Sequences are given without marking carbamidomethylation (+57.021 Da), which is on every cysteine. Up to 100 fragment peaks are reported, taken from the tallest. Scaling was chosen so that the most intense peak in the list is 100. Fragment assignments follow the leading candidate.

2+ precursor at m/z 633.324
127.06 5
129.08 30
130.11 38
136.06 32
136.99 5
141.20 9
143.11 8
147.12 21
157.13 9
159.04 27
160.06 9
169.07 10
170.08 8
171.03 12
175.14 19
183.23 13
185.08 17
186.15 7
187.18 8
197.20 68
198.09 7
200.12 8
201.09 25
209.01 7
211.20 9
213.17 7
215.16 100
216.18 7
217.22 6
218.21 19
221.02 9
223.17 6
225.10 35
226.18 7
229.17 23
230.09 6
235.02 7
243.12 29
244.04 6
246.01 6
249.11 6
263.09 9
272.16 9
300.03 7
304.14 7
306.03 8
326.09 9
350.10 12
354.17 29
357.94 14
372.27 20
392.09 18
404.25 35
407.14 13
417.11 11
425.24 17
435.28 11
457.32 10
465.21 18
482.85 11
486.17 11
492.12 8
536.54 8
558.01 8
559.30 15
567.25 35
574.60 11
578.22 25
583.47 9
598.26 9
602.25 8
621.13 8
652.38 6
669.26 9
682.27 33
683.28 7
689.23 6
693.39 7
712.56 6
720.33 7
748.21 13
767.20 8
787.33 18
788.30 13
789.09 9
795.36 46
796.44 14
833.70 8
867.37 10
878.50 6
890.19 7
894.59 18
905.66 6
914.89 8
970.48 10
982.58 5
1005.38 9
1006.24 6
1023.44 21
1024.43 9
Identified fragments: 215.16 [a2], 795.36 [y6], 130.11 [y1-NH3], 225.10 [b2-H2O], 404.25 [y3], 567.25 [y4], 682.27 [y5], 136.06 [imm. Y], 129.08 [y1-H2O], 354.17 [b3-H2O], 243.12 [b2], 159.04 [imm. W], 201.09 [y2-NH3], 1023.44 [y8], 147.12 [y1], 372.27 [b3], 218.21 [y2], 894.59 [y7], 796.44 [y6 M+1], 1024.43 [y8 M+1], 200.12 [y2-H2O], 683.28 [y5 M+1]
Match: ELEVLDYWAK
Estimated probability: 99%
Calculated monoisotopic mass: 1264.6340 Da | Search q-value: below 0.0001 | Order taken from the database: E1-L2

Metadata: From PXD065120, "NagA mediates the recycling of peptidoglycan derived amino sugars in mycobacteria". The analysed material came from Mycolicibacterium smegmatis. Digestion enzyme: trypsin. The experiment used Orbitrap Fusion as its mass spectrometer. The fragment scans are low resolution (about ±0.5 m/z).